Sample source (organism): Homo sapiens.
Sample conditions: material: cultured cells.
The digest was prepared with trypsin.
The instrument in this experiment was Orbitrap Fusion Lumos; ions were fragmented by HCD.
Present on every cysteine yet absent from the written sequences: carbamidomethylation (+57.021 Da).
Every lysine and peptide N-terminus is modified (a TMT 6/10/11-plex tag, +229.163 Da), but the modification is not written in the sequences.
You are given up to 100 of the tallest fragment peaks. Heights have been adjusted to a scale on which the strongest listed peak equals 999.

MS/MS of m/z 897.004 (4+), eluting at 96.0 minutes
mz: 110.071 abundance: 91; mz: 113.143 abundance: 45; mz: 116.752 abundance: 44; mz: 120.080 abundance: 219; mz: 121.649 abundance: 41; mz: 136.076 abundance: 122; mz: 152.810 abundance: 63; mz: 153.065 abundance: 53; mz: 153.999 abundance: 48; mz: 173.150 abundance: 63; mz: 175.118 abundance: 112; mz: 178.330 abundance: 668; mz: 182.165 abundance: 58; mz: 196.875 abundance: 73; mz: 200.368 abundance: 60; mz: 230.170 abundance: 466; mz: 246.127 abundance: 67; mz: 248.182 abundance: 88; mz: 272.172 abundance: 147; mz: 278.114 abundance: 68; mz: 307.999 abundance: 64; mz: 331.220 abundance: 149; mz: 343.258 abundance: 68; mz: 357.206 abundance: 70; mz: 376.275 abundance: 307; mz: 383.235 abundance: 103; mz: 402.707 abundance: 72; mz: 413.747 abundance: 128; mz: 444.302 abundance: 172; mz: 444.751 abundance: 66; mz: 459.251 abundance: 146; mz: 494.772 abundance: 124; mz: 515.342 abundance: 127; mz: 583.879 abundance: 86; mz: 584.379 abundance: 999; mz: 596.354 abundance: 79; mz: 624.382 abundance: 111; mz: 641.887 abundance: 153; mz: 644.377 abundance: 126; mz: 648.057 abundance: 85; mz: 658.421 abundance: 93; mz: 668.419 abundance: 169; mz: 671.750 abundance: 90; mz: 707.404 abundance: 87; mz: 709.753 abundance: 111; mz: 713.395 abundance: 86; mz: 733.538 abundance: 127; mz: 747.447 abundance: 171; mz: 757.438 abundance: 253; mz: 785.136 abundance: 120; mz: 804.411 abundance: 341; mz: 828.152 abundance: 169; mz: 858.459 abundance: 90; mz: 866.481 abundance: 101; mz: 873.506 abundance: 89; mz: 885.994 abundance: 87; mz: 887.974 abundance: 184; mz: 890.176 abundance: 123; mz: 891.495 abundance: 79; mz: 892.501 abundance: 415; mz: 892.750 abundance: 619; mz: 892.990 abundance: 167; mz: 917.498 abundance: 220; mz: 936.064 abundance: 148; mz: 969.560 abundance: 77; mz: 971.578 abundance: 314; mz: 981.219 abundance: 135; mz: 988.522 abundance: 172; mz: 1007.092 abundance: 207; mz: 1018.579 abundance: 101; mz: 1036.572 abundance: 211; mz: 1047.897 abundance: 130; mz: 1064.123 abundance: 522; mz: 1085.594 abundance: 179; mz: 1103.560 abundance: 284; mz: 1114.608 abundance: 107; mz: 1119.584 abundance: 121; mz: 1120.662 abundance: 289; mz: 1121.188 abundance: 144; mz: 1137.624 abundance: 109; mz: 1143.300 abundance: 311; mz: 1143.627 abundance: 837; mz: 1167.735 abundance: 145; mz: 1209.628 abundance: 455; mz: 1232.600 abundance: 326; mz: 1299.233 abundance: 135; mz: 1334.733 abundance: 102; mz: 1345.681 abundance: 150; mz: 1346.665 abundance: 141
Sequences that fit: {"TIAECLADELINAAKGSSN(deam)SYAIKK": "99%"}
Molecular formula: C146[13C]16H270N34[15N]4O49S | Theoretical neutral mass: 3583.9943 Da | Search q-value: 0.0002 | Protein: Small ribosomal subunit protein uS7 (RPS5, P46782) | Taxon: Homo sapiens | Neutral mass: 3583.987 Da
Explained peaks: y1+ 376.275, y2+ 733.538, y6+ 1167.735, y6++ 584.379, y7++ 641.887, y10++ 757.438, y11++ 936.064, y11+++ 624.382, y12++ 971.578, y12+++ 648.057, y13++ 1007.092, y13+++ 671.750, y14++ 1064.123, y14+++ 709.753, y15++ 1120.662, y15+++ 747.447, y16+++ 785.136, y17+++ 828.152, y18++ 1299.233, y18+++ 866.481, y19+++ 890.176, y21+++ 981.219, y23+++ 1047.897, y24+++ 1085.594, b1+ 331.220, b2+ 444.302, b3+ 515.342, b4+ 644.377, b5+ 804.411, b6+ 917.498, b7+ 988.522, b8+ 1103.560, b9+ 1232.600, b10+ 1345.681, b15++ 1036.572, b19++ 1209.628, b18-NH3++ 1143.627, parent-H2O++++ 892.501, parent-NH3++++ 892.750, imm(Y) 136.076, intact tag 230.170